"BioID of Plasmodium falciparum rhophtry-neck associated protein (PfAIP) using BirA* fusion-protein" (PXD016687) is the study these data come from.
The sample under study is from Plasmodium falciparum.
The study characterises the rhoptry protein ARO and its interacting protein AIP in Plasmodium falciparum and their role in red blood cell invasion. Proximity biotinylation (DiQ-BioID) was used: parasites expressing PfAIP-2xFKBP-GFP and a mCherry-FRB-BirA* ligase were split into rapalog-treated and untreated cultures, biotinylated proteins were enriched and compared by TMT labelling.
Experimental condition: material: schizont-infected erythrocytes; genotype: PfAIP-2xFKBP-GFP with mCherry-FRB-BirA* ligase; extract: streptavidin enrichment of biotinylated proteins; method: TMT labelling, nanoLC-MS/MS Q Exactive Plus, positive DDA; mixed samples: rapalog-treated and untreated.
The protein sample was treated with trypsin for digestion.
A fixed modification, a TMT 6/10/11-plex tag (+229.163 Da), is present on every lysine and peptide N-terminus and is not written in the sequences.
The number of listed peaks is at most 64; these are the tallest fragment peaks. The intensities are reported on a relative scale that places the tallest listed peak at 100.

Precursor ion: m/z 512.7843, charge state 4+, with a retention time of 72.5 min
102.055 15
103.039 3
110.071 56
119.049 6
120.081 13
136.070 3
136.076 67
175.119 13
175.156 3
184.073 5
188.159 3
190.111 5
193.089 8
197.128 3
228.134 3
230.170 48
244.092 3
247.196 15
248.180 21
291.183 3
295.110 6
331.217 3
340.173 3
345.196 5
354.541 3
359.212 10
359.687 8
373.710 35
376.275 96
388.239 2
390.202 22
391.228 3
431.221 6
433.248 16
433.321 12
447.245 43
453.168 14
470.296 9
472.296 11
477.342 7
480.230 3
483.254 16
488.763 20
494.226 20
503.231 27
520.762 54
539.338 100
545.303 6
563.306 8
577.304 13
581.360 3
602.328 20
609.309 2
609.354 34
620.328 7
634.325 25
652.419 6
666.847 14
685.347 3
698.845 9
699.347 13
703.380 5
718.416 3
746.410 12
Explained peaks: 102.055 -> E immonium; 110.071 -> H immonium; 120.081 -> F immonium; 136.076 -> Y immonium; 228.134 -> internal LN; 230.170 -> tag ion; 244.092 -> internal NE; 295.110 -> internal FM[+15.9949]; 331.217 -> a1; 359.212 -> b1; 373.710 -> b4^2; 376.275 -> y1; 447.245 -> b5^2; 472.296 -> b2; 520.762 -> b6^2; 539.338 -> y2; 577.304 -> b7^2; 581.360 -> a3; 609.354 -> b3; 634.325 -> b8^2; 652.419 -> y3; 698.845 -> b9^2; 699.347 -> b9^2 M+1; 718.416 -> a4; 746.410 -> b4
Interpretation: EIHHFM[+15.9949]LNELYK (0.99)
Mods: oxidation on M6
Calculated mass: 2047.0967 Da
Error: +5.6 ppm
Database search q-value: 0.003
From protein: Uncharacterized protein (PF3D7_1105800, Q8IIU5)
Residues: 167-178
Precursor neutral mass: 2047.108 Da
Peptide ends: one end was not made by the enzyme
Order not shown by the fragments: none